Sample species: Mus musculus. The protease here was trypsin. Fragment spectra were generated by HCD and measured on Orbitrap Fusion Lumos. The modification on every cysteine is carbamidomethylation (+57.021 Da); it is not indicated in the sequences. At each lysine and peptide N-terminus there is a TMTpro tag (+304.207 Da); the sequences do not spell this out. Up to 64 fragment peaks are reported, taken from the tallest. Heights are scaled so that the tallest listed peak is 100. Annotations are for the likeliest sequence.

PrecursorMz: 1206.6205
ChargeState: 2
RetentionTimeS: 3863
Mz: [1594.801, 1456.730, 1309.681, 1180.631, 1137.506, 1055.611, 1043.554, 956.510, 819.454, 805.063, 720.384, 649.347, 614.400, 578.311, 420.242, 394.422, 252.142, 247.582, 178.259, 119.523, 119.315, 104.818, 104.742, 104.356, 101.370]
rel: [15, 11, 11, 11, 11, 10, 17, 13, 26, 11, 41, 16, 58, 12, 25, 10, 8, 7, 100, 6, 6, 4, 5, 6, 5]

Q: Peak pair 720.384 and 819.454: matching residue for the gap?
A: Gap 99.070: valine (V), residue mass 99.068.

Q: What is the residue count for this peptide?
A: Residue count: 20.

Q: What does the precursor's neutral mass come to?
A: With 1.00728 as the proton mass, (m/z − 1.00728) × 2 = 2411.226 Da.

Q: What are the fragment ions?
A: 420.242 b1+, 578.311 b3+, 614.400 y6+, 649.347 b4+, 720.384 b5+, 819.454 b6+, 956.510 b7+, 1043.554 y10+, 1180.631 y11+, 1456.730 y13+

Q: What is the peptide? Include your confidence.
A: DGTAAVHFEHAWGDGVAVLR, almost certain, 99%

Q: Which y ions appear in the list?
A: y6, y10, y11 and y13.

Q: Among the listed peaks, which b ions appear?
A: b1, b3, b4, b5, b6 and b7.

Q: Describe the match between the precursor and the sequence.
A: Theory gives m/z 1206.6226; the error is then -1.8 ppm.

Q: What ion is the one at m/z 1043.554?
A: m/z 1043.554 is y10+: the last 10 residues (AWGDGVAVLR), charge 1+.